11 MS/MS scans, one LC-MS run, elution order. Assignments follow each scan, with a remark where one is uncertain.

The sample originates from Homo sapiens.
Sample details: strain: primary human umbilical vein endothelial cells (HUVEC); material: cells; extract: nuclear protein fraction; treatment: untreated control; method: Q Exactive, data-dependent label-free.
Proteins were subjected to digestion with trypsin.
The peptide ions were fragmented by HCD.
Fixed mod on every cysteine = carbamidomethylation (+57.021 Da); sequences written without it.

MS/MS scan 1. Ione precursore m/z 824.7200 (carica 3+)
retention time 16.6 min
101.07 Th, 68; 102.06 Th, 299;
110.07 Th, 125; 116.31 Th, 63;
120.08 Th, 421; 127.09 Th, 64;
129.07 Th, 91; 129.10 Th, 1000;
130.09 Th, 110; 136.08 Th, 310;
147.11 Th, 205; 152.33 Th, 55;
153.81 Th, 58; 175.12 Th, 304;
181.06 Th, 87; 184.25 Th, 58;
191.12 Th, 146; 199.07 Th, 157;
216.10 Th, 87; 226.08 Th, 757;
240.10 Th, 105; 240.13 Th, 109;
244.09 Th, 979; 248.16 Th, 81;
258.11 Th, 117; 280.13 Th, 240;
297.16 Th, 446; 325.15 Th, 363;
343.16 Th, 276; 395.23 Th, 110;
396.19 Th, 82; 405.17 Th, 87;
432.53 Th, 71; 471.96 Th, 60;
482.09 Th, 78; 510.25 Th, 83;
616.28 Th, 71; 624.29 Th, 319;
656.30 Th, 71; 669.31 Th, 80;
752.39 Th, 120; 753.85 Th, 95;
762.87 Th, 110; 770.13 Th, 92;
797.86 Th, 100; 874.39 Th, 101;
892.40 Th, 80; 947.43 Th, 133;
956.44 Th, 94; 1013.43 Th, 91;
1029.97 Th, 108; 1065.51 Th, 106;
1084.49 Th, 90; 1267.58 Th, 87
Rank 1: ENVAFEQEKEGKSN[Deamidated]EKNDFTK
Assignment confidence: 50%
Lower-ranked matches: ENVAFEQ[Deamidated]EKEGKSNEKNDFTK (prob. 45%)
These differ only in where the modification sits.
Organism: Homo sapiens
Fragment annotation, taking the likeliest candidate: 101.07 imm. Q; 102.06 a1; 120.08 imm. F; 129.10 y1-18; 130.09 y1-17; 147.11 y1; 216.10 a2; 226.08 b2-18; 240.10 int EQ-18; 244.09 b2; 248.16 y2; 258.11 int EQ; 325.15 b3-18; 343.16 b3; 395.23 y3; 396.19 b4-18; 405.17 int FEQ; 510.25 y4; 624.29 y5; 752.39 y6; 947.43 b8; 956.44 y16^2; 1029.97 y17^2; 1065.51 y18^2

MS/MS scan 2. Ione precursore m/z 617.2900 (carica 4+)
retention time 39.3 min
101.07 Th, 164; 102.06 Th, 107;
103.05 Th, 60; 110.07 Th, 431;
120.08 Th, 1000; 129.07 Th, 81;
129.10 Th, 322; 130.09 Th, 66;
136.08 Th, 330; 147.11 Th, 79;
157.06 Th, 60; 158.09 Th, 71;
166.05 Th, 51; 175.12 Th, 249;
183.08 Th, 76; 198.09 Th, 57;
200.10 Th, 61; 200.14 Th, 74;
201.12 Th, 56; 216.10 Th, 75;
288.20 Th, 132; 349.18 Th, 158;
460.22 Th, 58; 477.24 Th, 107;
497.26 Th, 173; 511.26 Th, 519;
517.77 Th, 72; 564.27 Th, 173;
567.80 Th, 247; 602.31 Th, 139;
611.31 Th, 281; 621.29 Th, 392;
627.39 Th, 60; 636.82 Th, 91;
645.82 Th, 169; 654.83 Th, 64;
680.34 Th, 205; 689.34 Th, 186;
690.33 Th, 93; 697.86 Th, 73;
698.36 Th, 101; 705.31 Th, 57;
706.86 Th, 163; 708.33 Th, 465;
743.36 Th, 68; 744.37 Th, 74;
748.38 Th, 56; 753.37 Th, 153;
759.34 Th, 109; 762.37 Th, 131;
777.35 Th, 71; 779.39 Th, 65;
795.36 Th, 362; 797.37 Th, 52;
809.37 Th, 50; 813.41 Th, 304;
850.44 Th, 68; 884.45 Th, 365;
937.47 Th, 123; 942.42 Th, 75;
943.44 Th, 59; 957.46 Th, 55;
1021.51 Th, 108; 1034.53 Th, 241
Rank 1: RLLEGEDAHLSSSQFSSGSQSSR via the M+1 peak
Assignment confidence: 80%
Lower-ranked matches: RLLEGEDAHLSSSQ[Deamidated]FSSGSQSSR (prob. 10%)
Either deamidation, or the instrument picked a heavier isotope.
Organism: Homo sapiens
Fragment annotation, taking the likeliest candidate: 101.07 imm. Q; 102.06 imm. E; 110.07 imm. H; 120.08 imm. F; 158.09 y1-17; 175.12 y1; 198.09 int SQ-18; 201.12 int LS; 216.10 int SQ; 349.18 y3; 460.22 y4-17; 477.24 y4; 511.26 b9^2; 564.27 y5; 567.80 b10^2; 602.31 b11-18^2; 611.31 b11^2; 621.29 y6; 645.82 b12-18^2; 654.83 b12^2; 689.34 b13-18^2; 708.33 y7; 753.37 b14-18^2; 762.37 b14^2; 777.35 y8-18; 795.36 y8; 813.41 b7; 884.45 b8; 942.42 y9; 1021.51 b9

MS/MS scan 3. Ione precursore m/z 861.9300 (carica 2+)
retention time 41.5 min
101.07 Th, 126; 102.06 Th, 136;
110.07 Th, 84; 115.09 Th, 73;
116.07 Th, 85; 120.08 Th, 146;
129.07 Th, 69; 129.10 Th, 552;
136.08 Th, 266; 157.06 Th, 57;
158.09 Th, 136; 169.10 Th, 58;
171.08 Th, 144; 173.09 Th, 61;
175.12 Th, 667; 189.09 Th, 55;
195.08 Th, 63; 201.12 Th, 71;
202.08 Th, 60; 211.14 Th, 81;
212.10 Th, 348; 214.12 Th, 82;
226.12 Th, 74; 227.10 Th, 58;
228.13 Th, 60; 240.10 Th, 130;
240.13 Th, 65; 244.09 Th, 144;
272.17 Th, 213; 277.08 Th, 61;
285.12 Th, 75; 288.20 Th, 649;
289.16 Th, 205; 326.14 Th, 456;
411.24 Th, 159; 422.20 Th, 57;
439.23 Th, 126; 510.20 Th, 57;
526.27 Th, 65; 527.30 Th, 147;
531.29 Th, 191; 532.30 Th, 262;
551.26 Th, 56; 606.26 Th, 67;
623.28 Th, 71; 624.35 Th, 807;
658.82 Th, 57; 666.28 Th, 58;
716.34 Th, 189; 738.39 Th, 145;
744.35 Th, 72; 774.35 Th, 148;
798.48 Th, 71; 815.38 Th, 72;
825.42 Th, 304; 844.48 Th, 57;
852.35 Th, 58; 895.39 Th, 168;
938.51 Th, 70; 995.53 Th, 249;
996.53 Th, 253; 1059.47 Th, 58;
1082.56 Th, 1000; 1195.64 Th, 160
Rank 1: NSPNNISGISNPPGTPR via the M+1 peak
Assignment confidence: 85%
Formula: C71H116N24O26 | Organism: Homo sapiens | Order taken from the database: N1-S2, P3-N5, P13-T15
Fragment annotation: 158.09 y1-17; 175.12 y1; 202.08 b2; 272.17 y2; 326.14 int PNN; 439.23 int PNNI; 510.20 b5-17; 527.30 y5; 623.28 b6-17; 624.35 y6; 738.39 y7; 825.42 y8; 938.51 y9; 995.53 y10; 996.53 y10 isotope; 1082.56 y11; 1195.64 y12

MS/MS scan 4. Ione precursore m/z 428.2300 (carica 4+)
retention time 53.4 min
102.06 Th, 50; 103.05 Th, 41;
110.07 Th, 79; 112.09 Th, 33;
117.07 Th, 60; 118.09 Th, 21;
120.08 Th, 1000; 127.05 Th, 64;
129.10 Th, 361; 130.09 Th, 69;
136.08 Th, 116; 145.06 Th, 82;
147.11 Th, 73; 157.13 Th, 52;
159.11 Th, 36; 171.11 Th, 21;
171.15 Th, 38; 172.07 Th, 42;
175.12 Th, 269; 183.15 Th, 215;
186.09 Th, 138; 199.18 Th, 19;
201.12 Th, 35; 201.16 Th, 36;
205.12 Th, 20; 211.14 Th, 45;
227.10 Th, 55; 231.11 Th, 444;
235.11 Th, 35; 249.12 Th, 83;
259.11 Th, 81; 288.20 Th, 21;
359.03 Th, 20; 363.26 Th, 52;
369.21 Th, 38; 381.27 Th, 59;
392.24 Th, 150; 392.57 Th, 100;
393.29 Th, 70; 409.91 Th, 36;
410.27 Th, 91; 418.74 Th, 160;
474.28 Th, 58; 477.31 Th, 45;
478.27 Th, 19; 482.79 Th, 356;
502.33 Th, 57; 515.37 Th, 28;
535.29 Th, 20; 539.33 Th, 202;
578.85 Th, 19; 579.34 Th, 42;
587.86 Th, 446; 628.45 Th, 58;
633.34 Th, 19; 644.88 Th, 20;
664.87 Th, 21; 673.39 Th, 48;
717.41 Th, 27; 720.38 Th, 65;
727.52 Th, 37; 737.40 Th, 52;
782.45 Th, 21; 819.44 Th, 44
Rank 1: EFSGN[Deamidated]PIKVSFATRR
Assignment confidence: 65%
Lower-ranked matches: EFSGNPIKVSFATRR via the M+1 peak (prob. 20%)
Either deamidation, or the instrument picked a heavier isotope.
Organism: Homo sapiens
Fragment annotation, taking the likeliest candidate: 102.06 a1; 112.09 imm. R-17; 117.07 int SG-28; 120.08 imm. F; 127.05 int SG-18; 145.06 int SG; 175.12 y1; 183.15 int PI-28; 211.14 int PI; 235.11 int FS; 249.12 a2; 259.11 b2-18; 369.21 y6^2; 392.24 y10^3; 418.74 y7^2; 474.28 y8-17^2; 482.79 y8^2; 539.33 y9^2; 578.85 y10-18^2; 579.34 y10-17^2; 587.86 y10^2; 633.34 y5-17; 664.87 y12-18^2; 720.38 y6-17; 737.40 y6; 819.44 y7-17

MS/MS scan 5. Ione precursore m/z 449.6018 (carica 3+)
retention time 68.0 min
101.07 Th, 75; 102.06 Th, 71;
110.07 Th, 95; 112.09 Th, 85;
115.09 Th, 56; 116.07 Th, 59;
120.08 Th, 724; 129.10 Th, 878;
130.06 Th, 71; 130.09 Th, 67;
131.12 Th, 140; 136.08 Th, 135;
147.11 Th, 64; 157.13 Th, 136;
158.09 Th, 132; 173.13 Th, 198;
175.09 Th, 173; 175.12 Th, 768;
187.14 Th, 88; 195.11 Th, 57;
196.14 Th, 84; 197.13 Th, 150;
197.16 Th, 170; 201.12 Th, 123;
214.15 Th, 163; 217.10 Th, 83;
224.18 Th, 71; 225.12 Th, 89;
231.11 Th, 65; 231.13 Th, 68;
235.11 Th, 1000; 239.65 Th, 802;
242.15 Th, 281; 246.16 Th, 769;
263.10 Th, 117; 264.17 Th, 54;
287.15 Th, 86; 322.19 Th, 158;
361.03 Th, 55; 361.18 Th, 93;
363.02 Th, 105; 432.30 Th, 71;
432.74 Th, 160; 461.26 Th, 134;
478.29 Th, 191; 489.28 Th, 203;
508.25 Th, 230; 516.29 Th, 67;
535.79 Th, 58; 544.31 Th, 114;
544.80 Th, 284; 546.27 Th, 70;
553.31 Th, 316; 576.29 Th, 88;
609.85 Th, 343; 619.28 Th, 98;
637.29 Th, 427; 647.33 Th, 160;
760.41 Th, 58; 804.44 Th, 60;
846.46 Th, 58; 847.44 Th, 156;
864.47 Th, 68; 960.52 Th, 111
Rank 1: KLQLSLADFRR
Assignment confidence: 99%
Formula: C60H103N19O16 | Organism: Homo sapiens | Order taken from the database: S5-D8, F9-R10
Fragment annotation: 101.07 imm. Q; 112.09 imm. R-17; 120.08 imm. F; 158.09 y1-17; 173.13 int LS-28; 175.12 y1; 201.12 int LS; 214.15 int LQ-28; 224.18 b2-18; 231.13 y3-17^2; 235.11 int DF-28; 239.65 y3^2; 242.15 int LQ; 263.10 int DF; 432.74 y7^2; 461.26 y3-17; 478.29 y3; 489.28 y8^2; 544.31 y9-18^2; 544.80 y9-17^2; 553.31 y9^2; 576.29 y4-17; 609.85 y10^2; 647.33 y5-17; 760.41 y6-17; 846.46 y7-18; 847.44 y7-17; 864.47 y7; 960.52 y8-17

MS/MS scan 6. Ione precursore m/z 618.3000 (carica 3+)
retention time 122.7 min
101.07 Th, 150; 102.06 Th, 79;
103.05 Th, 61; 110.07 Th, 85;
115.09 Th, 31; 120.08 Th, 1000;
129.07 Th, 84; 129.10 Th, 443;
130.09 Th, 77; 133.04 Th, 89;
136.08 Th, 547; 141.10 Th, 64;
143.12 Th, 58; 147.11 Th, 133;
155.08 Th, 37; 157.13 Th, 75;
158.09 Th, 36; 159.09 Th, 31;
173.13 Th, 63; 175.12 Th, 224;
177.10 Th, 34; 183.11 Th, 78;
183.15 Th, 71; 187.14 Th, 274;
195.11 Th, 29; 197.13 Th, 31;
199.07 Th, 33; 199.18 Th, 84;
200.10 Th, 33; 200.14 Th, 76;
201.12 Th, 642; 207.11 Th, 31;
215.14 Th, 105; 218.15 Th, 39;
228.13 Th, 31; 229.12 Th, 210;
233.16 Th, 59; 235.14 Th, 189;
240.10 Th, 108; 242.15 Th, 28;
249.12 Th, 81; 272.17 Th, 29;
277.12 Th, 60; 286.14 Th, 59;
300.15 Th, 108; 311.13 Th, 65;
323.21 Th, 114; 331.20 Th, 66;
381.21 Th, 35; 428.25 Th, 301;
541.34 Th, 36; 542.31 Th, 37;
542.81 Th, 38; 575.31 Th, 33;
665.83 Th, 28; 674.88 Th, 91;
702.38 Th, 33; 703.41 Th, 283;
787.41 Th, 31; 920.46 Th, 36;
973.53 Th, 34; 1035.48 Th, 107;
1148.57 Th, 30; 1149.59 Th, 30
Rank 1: DLFEQ[Deamidated]ALDGCPPKYAK
Assignment confidence: 65%
Lower-ranked matches: DLFEQALDGCPPKYAK via the M+1 peak (prob. 30%)
Either deamidation, or the instrument picked a heavier isotope.
Organism: Homo sapiens
Fragment annotation, taking the likeliest candidate: 102.06 imm. E; 120.08 imm. F; 129.10 y1-18; 130.09 y1-17; 133.04 imm. C(cam); 136.08 imm. Y; 147.11 y1; 195.11 int PP; 200.14 y2-18; 201.12 a2; 218.15 y2; 229.12 b2; 249.12 int FE-28; 277.12 int FE; 286.14 int LDG; 300.15 int ALD; 323.21 int PPK; 381.21 y3; 665.83 y12-18^2; 703.41 y6; 920.46 y8; 1035.48 y9; 1148.57 y10

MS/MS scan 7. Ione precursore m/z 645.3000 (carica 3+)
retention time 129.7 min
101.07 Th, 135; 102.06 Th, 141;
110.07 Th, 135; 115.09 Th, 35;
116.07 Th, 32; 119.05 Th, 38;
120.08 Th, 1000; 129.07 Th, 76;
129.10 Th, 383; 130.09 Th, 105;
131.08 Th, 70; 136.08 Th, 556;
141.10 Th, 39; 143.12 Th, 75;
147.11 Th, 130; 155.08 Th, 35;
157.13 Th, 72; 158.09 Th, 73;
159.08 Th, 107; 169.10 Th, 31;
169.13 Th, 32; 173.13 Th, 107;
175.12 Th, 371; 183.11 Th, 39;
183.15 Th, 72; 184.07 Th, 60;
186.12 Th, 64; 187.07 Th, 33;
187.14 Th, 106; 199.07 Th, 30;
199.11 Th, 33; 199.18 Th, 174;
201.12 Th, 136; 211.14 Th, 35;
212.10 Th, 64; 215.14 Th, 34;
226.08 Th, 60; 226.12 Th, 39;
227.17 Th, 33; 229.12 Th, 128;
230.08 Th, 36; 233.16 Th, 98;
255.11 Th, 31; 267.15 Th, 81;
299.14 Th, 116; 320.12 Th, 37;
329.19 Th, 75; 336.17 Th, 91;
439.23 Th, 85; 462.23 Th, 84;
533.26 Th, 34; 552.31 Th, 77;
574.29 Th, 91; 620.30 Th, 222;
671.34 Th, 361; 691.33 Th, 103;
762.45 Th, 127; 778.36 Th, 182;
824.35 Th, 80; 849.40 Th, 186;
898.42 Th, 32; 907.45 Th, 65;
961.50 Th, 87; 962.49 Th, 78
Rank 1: FFQGSQEFLASASASAER via the M+1 peak
Assignment confidence: 50%
Lower-ranked matches: FFQGSQ[Deamidated]EFLASASASAER (prob. 30%); FFQ[Deamidated]GSQEFLASASASAER (prob. 15%)
Organism: Homo sapiens
Fragment annotation, taking the likeliest candidate: 101.07 imm. Q; 102.06 imm. E; 120.08 imm. F; 158.09 y1-17; 175.12 y1; 267.15 a2; 462.23 y4; 533.26 y5; 620.30 y6; 691.33 y7; 778.36 y8; 824.35 b7; 849.40 y9; 962.49 y10

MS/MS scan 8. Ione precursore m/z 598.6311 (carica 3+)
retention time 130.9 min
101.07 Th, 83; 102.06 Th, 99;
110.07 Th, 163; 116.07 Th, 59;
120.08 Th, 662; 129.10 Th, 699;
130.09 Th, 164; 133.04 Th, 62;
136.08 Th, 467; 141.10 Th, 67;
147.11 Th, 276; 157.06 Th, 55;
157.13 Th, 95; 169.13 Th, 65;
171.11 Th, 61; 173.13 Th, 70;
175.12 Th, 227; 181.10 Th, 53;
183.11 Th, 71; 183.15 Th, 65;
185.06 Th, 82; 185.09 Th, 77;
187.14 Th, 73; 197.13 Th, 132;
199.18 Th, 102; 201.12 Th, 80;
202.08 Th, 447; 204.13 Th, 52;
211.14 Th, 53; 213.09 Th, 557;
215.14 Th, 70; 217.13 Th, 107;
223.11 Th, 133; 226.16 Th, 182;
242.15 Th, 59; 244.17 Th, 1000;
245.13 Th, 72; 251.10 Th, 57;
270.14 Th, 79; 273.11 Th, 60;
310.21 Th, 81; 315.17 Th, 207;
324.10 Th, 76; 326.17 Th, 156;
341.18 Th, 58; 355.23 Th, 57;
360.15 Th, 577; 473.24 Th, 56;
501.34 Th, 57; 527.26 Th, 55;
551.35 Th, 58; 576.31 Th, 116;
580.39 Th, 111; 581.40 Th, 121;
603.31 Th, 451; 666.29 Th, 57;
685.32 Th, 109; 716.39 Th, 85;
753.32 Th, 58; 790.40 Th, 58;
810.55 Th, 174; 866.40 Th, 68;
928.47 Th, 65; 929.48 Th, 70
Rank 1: VKYCN[Deamidated]SLPDIPFDPK
Assignment confidence: 99%
Formula: C82H124N18O25S | Organism: Homo sapiens | Order taken from the database: V1-N5, P8-D9, P11-D13
Fragment annotation: 120.08 imm. F; 129.10 y1-18; 130.09 y1-17; 133.04 imm. C(cam); 136.08 imm. Y; 147.11 y1; 211.14 b2-17; 226.16 y2-18; 244.17 y2; 326.17 int LPD; 341.18 y3-18; 360.15 int PFD; 473.24 int DIPF; 603.31 y5; 666.29 b5; 685.32 int PDIPFD; 716.39 y6; 753.32 b6; 866.40 b7; 928.47 y8

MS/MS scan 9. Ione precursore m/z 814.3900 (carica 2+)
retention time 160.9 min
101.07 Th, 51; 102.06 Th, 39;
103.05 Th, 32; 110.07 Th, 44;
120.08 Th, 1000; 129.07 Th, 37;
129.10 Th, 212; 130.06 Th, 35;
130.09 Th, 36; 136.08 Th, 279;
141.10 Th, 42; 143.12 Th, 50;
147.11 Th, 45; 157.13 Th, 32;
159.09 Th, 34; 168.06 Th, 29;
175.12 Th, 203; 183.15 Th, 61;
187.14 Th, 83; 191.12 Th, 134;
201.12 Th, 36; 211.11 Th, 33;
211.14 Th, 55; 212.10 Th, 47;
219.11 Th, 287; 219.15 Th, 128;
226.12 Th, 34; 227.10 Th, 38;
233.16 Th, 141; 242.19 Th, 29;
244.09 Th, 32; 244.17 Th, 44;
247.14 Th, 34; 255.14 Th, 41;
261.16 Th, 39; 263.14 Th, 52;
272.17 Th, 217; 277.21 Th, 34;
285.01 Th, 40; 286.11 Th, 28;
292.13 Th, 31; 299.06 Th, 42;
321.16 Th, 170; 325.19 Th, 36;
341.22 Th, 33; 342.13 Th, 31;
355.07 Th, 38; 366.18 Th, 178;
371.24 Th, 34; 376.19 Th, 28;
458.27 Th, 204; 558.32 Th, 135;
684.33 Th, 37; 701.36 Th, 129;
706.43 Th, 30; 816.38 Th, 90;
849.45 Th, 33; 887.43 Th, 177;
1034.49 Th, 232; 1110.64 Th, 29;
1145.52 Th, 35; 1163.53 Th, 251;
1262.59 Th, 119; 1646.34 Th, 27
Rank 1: FAFVEFADQN[Deamidated]SVPR
Assignment confidence: 85%
Lower-ranked matches: FAFVEFADQ[Deamidated]NSVPR (prob. 10%)
These differ only in where the modification sits.
Formula: C75H106N18O23 | Organism: Homo sapiens | Order taken from the database: F1-A2, Q9-N10
Fragment annotation, taking the likeliest candidate: 101.07 imm. Q; 102.06 imm. E; 120.08 imm. F; 175.12 y1; 191.12 a2; 219.11 b2; 219.15 int FV-28; 244.09 int DQ; 247.14 int FV; 255.14 y2-17; 272.17 y2; 366.18 b3; 371.24 y3; 376.19 int FVE; 458.27 y4; 684.33 y6-17; 701.36 y6; 816.38 y7; 887.43 y8; 1034.49 y9; 1145.52 y10-18; 1163.53 y10; 1262.59 y11

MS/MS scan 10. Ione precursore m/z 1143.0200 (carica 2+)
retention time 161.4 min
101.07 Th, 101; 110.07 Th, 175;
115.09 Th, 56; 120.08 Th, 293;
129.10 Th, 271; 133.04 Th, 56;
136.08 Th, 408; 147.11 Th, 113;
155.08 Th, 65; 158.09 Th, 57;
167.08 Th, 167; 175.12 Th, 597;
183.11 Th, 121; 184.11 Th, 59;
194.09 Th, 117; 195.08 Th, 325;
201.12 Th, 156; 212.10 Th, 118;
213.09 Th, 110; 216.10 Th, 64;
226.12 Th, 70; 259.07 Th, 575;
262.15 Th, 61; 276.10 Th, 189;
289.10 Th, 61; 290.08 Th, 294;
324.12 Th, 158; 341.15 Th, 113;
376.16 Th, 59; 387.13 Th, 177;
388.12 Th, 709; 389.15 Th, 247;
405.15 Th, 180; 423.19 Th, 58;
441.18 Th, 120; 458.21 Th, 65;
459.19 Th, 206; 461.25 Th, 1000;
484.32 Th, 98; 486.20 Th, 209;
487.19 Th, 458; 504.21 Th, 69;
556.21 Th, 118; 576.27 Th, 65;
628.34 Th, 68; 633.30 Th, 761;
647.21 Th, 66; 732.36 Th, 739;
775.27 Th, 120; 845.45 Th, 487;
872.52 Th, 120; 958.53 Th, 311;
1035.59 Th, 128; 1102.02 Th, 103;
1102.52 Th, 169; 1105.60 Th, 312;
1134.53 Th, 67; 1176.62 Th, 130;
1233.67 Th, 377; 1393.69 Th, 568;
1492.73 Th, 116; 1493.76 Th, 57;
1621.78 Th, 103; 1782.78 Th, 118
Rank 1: QM[Oxidation]EVCEVCGAFLIVGDAQSR
Assignment confidence: 99%
Formula: C94H153N27O33S3 | Organism: Homo sapiens | Order taken from the database: Q1-M2, C5-V7, G9-A10, A17-Q18
Fragment annotation: 101.07 a1; 120.08 imm. F; 133.04 imm. C(cam); 158.09 y1-17; 175.12 y1; 212.10 b2-64; 216.10 int QS; 259.07 b2-17; 262.15 y2; 276.10 b2; 289.10 int CGA; 290.08 int CE; 341.15 b3-64; 376.16 int M[Oxidation]EV; 387.13 b3-18; 388.12 b3-17; 405.15 b3; 461.25 y4; 486.20 b4-18; 487.19 b4-17; 504.21 b4; 576.27 y5; 633.30 y6; 647.21 b5-17; 732.36 y7; 775.27 b6-18; 845.45 y8; 958.53 y9; 1105.60 y10; 1233.67 y12; 1393.69 y13

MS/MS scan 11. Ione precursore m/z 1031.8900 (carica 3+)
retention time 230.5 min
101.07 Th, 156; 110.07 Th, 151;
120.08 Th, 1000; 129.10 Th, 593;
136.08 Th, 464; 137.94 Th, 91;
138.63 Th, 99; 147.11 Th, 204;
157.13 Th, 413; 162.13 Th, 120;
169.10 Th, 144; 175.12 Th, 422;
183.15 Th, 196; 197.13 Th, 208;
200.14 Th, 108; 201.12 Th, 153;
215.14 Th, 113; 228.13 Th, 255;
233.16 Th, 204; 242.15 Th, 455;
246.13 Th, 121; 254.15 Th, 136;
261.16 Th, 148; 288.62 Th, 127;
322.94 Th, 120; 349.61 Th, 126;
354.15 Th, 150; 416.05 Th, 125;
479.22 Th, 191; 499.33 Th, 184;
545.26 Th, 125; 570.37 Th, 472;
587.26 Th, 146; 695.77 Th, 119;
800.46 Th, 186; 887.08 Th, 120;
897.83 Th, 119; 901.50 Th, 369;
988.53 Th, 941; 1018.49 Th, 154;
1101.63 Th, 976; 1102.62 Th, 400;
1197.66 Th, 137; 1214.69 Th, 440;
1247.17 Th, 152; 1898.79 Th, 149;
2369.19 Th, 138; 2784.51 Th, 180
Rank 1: ALGANCIFLNITNSELFILSTTEAPVKR via the M+1 peak
Assignment confidence: 80%
Lower-ranked matches: ALGANCIFLN[Deamidated]ITNSELFILSTTEAPVKR (prob. 5%)
Either deamidation, or the instrument picked a heavier isotope.
Organism: Homo sapiens
Fragment annotation, taking the likeliest candidate: 120.08 imm. F; 157.13 a2; 169.10 int AP; 175.12 y1; 197.13 int PV; 200.14 int LN-28; 201.12 int LS; 215.14 int IT; 228.13 int LN; 233.16 int IF-28; 242.15 b3; 261.16 int IF; 499.33 y4; 570.37 y5; 587.26 b6; 800.46 y7; 901.50 y8; 988.53 y9; 1101.63 y10; 1214.69 y11